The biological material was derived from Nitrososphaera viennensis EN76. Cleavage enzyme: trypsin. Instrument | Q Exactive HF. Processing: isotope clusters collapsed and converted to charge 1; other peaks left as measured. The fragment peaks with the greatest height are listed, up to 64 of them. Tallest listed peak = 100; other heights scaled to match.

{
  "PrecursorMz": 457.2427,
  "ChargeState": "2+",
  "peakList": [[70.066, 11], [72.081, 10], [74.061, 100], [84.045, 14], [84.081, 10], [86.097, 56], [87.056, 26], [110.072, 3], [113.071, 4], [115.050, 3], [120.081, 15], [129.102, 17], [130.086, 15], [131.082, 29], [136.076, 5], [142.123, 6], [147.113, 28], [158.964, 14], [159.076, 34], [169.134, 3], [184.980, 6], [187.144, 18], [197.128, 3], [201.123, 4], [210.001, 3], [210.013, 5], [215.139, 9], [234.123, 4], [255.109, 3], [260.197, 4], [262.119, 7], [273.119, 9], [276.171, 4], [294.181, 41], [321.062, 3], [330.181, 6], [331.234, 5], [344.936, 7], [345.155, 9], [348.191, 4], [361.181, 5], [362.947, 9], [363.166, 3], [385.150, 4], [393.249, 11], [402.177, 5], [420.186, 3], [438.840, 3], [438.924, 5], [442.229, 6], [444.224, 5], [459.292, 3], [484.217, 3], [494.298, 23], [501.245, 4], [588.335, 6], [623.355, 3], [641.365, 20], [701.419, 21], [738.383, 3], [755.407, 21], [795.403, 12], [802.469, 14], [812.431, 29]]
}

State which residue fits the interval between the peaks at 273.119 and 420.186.
Observed difference: 147.067. Matching residue: phenylalanine (F). Residue mass: 147.068.

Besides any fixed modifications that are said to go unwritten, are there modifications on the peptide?
Modifications to report: none.

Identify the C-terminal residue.
Lysine, written K.

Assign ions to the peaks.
{"147.113": "y1", "294.181": "y2", "393.249": "y3", "494.298": "y4", "641.365": "y5", "755.407": "y6", "812.431": "y7", "159.076": "b2", "273.119": "b3", "420.186": "b4", "129.102": "y1-H2O", "130.086": "y1-NH3", "276.171": "y2-H2O", "623.355": "y5-H2O", "738.383": "y6-NH3", "795.403": "y7-NH3", "255.109": "b3-H2O", "402.177": "b4-H2O", "74.061": "a1", "131.082": "a2", "201.123": "internal-TV", "234.123": "internal-NF-CO", "262.119": "internal-NF", "330.181": "internal-FTV-H2O", "345.155": "internal-NFT-H2O", "348.191": "internal-FTV", "363.166": "internal-NFT", "72.081": "immonium V", "84.081": "immonium K-NH3", "87.056": "immonium N", "120.081": "immonium F"}

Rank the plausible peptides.
  TGNFTVFK	firm

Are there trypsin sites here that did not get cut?
No missed cleavages.

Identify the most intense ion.
The peak at m/z 74.061 comes from a1, that is, the first residue (T), charge 1+, minus CO.

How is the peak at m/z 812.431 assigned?
m/z 812.431, ion y7, the last 7 residues (GNFTVFK), charge 1+.

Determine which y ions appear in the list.
y1, y2, y3, y4, y5, y6 and y7.